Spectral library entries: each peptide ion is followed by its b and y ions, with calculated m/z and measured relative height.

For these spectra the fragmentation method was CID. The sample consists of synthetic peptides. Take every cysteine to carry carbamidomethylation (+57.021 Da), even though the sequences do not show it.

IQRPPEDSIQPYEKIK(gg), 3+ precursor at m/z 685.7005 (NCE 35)
242.150 2 b2
261.156 6 y1
361.203 1 b6(2+)
374.240 3 y2
398.251 7 b3
418.717 3 b7(2+)
446.250 36 y6(2+)
462.233 7 b8(2+)
495.304 3 b4
502.335 7 y3
510.280 11 y7(2+)
518.775 32 b9(2+)
566.822 2 y8(2+)
582.804 100 b10(2+)
592.357 3 b5
610.338 5 y9(2+)
631.377 15 y4
667.851 20 y10(2+)
712.862 2 b12(2+)
721.399 2 b6
777.383 6 b13(2+)
794.441 8 y5
829.425 7 y13(2+)
836.426 4 b7
841.431 4 b14(2+)
891.493 93 y6
897.973 8 b15(2+)
907.476 7 y14(2+)
923.458 8 b8
971.505 1 y15(2+)
1019.552 4 y7
1036.542 16 b9
1164.601 17 b10

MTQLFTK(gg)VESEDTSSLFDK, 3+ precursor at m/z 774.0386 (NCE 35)
233.095 3 b2
262.140 5 y2
361.154 10 b3
399.206 6 y7(2+)
409.208 11 y3
474.238 14 b4
482.750 4 b7(2+)
521.240 2 y9(2+)
522.292 10 y4
532.284 6 b8(2+)
564.756 7 y10(2+)
596.805 4 b9(2+)
609.324 18 y5
621.307 18 b5
629.278 8 y11(2+)
640.321 9 b10(2+)
678.812 12 y12(2+)
696.356 32 y6
704.842 16 b11(2+)
722.354 17 b6
762.356 33 b12(2+)
797.404 16 y7
799.881 21 y13(2+)
812.880 9 b13(2+)
850.405 47 y14(2+)
856.396 8 b14(2+)
899.912 10 b15(2+)
912.431 36 y8
923.939 100 y15(2+)
956.454 7 b16(2+)
964.492 12 b7
980.481 57 y16(2+)
1029.988 7 b17(2+)
1041.474 13 y9
1044.510 52 y17(2+)
1063.560 9 b8
1087.502 9 b18(2+)
1095.034 25 y18(2+)
1128.505 23 y10
1192.603 7 b9
1257.548 10 y11
1356.617 3 y12
1408.678 1 b11

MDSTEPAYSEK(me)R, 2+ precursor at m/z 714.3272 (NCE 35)
247.075 1 b2
317.230 11 y2
334.107 2 b3
432.732 20 y7(2+)
435.154 1 b4
446.272 2 y3
497.254 2 y8(2+)
533.304 6 y4
547.777 4 y9(2+)
564.197 4 b5
591.293 100 y10(2+)
648.807 8 y11(2+)
696.367 19 y5
767.405 3 y6
864.457 80 y7
895.350 2 b8
993.500 5 y8
1094.548 3 y9
1111.425 3 b10
1181.580 3 y10
1296.607 1 y11

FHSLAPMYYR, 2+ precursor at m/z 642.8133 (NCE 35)
278.648 3 b5(2+)
285.135 59 b2
327.174 3 b6(2+)
338.182 3 y2
365.173 15 y5(2+)
372.167 16 b3
392.694 1 b7(2+)
457.234 3 y7(2+)
485.251 9 b4
501.246 3 y3
555.758 2 b9(2+)
556.288 37 b5
569.279 18 y9(2+)
632.286 1 y4
729.339 62 y5
784.381 2 b7
800.376 29 y6
913.460 31 y7
947.444 2 b8
1000.492 100 y8
1110.508 2 b9
1137.551 1 y9

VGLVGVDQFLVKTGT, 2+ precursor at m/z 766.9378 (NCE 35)
270.181 5 b3
278.135 4 y3
369.250 7 b4
406.230 61 y4
426.271 6 b5
505.298 23 y5
525.340 9 b6
554.306 2 y10(2+)
582.817 3 y11(2+)
618.382 14 y6
628.374 7 b12(2+)
632.351 18 y12(2+)
640.366 10 b7
678.898 23 b13(2+)
688.893 9 y13(2+)
707.409 15 b14(2+)
717.404 5 y14(2+)
893.509 9 y8
915.493 12 b9
1008.536 22 y9
1028.578 35 b10
1107.604 4 y10
1127.646 100 b11
1164.626 31 y11
1255.741 29 b12
1263.694 2 y12
1356.789 2 b13

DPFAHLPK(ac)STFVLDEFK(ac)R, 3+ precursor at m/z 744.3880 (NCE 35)
345.224 10 y2
425.227 5 y6(2+)
431.193 1 b4
474.761 10 y7(2+)
492.293 24 y3
518.267 2 b9(2+)
548.295 7 y8(2+)
568.251 5 b5
598.819 3 y9(2+)
621.336 23 y4
642.335 28 y10(2+)
681.336 5 b6
691.859 100 b12(2+)
727.388 6 y11(2+)
736.362 83 y5
775.914 4 y12(2+)
778.388 1 b7
805.914 32 b14(2+)
832.456 3 y13(2+)
849.446 66 y6
870.436 31 b15(2+)
900.986 2 y14(2+)
936.504 2 y15(2+)
943.970 19 b16(2+)
948.494 34 b8
1029.023 89 b17(2+)
1035.526 3 b9
1058.565 2 y17(2+)
1095.583 10 y8
1136.573 5 b10
1283.663 6 y10
1382.710 5 b12

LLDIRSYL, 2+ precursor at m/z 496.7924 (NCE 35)
227.175 25 b2
295.165 2 y2
342.202 9 b3
382.197 2 y3
383.708 6 y6(2+)
431.245 19 b7(2+)
440.250 3 y7(2+)
455.286 2 b4
538.298 8 y4
611.388 5 b5
651.382 10 y5
698.420 3 b6
766.409 100 y6
861.483 15 b7
879.493 6 y7

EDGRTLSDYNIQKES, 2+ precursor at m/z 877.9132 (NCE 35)
363.187 12 y3
441.222 1 y7(2+)
458.199 4 b4
491.246 7 y4
498.735 2 y8(2+)
519.230 3 b9(2+)
542.251 1 y9(2+)
559.247 3 b5
576.252 4 b10(2+)
604.330 5 y5
632.794 5 b11(2+)
672.331 9 b6
696.823 3 b12(2+)
718.373 6 y6
727.368 3 y12(2+)
755.878 100 y13(2+)
759.363 9 b7
760.871 7 b13(2+)
813.392 11 y14(2+)
825.392 98 b14(2+)
881.436 3 y7
996.463 3 y8
1037.453 11 b9
1083.495 4 y9
1151.496 14 b10
1196.579 2 y10
1264.580 39 b11
1297.627 2 y11
1392.639 37 b12
1520.734 3 b13